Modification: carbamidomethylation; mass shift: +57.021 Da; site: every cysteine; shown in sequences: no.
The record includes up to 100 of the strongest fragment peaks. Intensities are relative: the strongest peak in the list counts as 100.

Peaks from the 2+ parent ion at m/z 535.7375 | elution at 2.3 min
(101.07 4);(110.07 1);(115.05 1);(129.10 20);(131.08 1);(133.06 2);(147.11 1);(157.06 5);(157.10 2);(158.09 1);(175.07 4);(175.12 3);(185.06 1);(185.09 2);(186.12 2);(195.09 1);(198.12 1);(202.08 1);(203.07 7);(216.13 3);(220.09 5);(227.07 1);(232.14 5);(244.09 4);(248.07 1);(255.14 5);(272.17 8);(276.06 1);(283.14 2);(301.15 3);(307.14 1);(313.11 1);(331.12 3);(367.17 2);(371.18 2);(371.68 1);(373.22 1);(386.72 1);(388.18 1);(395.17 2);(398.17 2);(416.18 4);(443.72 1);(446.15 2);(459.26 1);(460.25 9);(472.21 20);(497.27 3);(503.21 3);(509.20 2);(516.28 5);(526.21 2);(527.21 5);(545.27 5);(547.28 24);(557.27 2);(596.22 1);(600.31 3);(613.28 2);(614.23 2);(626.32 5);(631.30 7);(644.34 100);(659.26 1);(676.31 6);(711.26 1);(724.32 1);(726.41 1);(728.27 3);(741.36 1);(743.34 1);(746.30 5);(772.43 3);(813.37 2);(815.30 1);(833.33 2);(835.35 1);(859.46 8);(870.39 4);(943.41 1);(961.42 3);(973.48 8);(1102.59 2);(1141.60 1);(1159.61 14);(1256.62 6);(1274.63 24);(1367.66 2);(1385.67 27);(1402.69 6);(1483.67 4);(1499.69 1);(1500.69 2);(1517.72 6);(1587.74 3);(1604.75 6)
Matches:
1) AEGHMGSEPR, probability 0.90
Monoisotopic mass: 1069.4611 Da
Precursor mass error: -0.6 ppm
Backbone bonds with an ion: 6 of 9
Residues whose order the peaks leave open: A1-E2, G6-E8
Explained peaks: 110.07 = immonium H, 158.09 = y1-17, 175.12 = y1, 255.14 = y2-17, 272.17 = y2, 367.17 = a4, 395.17 = b4, 545.27 = y5, 676.31 = y6, 813.37 = y7, 870.39 = y8

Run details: Proteolytic enzyme: trypsin. Mass spectrometer: Orbitrap Fusion Lumos.